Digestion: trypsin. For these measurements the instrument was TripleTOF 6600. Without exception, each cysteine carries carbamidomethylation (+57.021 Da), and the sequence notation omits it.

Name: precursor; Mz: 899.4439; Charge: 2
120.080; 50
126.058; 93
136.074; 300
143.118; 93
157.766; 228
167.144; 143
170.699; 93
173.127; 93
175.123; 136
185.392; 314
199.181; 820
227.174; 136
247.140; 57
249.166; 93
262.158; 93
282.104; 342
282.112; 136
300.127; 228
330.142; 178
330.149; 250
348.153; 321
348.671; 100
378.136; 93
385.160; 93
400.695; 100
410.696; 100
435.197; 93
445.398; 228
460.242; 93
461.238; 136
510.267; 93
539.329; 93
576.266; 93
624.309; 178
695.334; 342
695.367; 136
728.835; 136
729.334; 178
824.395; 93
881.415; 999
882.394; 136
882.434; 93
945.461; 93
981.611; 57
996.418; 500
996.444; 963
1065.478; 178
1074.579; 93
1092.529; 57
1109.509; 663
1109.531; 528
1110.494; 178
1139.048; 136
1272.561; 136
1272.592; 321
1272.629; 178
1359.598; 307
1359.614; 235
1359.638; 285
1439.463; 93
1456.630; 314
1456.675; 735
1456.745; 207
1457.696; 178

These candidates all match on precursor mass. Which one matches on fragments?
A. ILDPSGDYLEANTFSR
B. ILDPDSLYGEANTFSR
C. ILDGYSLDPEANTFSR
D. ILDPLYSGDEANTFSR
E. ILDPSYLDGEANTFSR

Answer: E, ILDPSYLDGEANTFSR.

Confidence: confident, 99%
Peak annotations:
120.080	F immonium
136.074	Y immonium
175.123	y1
199.181	a2
227.174	b2
262.158	y2
330.149	internal PSY-H2O
348.153	internal PSY
461.238	internal PSYL
510.267	y4
576.266	internal PSYLD
624.309	y5
695.334	y6
728.835	y13²⁺
729.334	y13²⁺ iso1
824.395	y7
881.415	y8
996.444	y9
1092.529	y10-NH3
1109.531	y10
1272.592	y11
1359.614	y12
1456.675	y13
1457.696	y13 iso1